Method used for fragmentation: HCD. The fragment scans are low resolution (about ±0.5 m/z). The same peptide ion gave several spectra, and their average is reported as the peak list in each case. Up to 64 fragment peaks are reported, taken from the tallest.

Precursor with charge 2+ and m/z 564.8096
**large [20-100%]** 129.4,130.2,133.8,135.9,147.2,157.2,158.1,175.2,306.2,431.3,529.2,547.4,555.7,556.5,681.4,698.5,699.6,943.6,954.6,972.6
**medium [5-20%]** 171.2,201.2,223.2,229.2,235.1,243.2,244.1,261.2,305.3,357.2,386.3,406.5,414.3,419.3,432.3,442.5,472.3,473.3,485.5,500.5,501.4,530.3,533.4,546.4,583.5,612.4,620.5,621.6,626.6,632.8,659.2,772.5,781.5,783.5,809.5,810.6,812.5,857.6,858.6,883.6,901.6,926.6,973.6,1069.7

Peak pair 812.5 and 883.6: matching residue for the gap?
The gap is 71.1, which matches alanine (A), residue mass 71.0.

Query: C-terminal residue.
Arginine, R.

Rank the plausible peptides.
RAEILDNAAR [99%]

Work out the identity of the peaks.
a1: 129.4
y1-H2O: 157.2
y1: 175.2
b3: 357.2
y4-NH3: 414.3
y4: 431.3
y4 isotope: 432.3
y5: 546.4
b5: 583.5
b6: 698.5
b6 isotope: 699.6
y7: 772.5
b7: 812.5
b8: 883.6
y8: 901.6
b9: 954.6
y9: 972.6
y9 isotope: 973.6